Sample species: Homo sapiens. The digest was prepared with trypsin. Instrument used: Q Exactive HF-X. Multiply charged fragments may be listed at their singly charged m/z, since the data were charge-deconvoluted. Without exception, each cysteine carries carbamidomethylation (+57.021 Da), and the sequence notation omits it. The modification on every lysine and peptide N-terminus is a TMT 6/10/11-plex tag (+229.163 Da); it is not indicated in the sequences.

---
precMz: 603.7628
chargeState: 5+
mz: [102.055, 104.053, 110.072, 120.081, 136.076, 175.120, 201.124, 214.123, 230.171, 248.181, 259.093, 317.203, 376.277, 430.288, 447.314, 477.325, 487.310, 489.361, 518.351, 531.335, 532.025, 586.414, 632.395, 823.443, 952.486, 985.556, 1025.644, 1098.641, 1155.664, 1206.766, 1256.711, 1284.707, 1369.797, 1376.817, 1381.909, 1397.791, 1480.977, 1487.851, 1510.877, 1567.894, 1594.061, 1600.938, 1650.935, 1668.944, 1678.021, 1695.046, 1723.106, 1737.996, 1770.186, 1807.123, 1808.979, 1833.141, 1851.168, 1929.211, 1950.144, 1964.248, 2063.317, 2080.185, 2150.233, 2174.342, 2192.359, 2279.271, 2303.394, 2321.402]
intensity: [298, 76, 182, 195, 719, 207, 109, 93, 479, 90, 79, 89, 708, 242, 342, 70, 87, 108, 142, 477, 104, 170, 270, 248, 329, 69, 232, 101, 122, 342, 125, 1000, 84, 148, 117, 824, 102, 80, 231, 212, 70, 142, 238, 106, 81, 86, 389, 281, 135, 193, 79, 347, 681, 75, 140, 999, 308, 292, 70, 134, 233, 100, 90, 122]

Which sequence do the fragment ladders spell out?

The uncharged mass of the precursor at m/z 603.7628 (5+) is 3013.778 Da.

The y series is read from the C-terminus and starts from water plus a proton (19.018):
y1 175.120: +156.102 = R
y 1381.909: +1206.789 = residues not identified by this step
y 1480.977: +99.068 = V
y 1594.061: +113.084 = L/I
y 1723.106: +129.045 = E
y 1851.168: +128.062 = Q
y 1964.248: +113.080 = L/I
y 2063.317: +99.069 = V
y 2192.359: +129.042 = E
y 2321.402: +129.043 = E
From the last y ion to the intact peptide (MH+): 693.38 = residues not identified by this step

Start at 1.007 (a proton) and follow the b series from the N-terminus:
b1 317.203: +316.196 = S with the terminal +229.16
b2 430.288: +113.085 = L/I
b3 531.335: +101.047 = T
b5 823.443: +292.108 = a gap that could be E + Y
b6 952.486: +129.043 = E

Between the cleavages of b 531.335 and y 2321.402, by the precursor mass: 163.06 = Y

Sequence with mass gaps: SLTYEEVLQELV(1206.789 Da)R. Mass does not tell L from I, so L stands for either.

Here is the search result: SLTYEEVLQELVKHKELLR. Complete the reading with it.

- K(tmt)HK(tmt)ELL: calculated 1206.785, observed 1206.789
Peptide mass: 3013.778 Da (calculated).

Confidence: 99%
Peaks accounted for: Imm-E 102.055 | Imm-H 110.072 | Imm-Y 136.076 | y1 175.120 | tag ion 230.171 | int. EE 259.093 | b1 317.203 | b2 430.288 | int. KE 487.310 | b3 531.335 | y9^3+ 532.025 | b5 823.443 | b6 952.486 | y7 1381.909 | y8 1480.977 | y9 1594.061 | y10 1723.106 | y11-H2O 1833.141 | y11 1851.168 | y12 1964.248 | y13 2063.317 | y14-H2O 2174.342 | y14 2192.359 | y15-H2O 2303.394 | y15 2321.402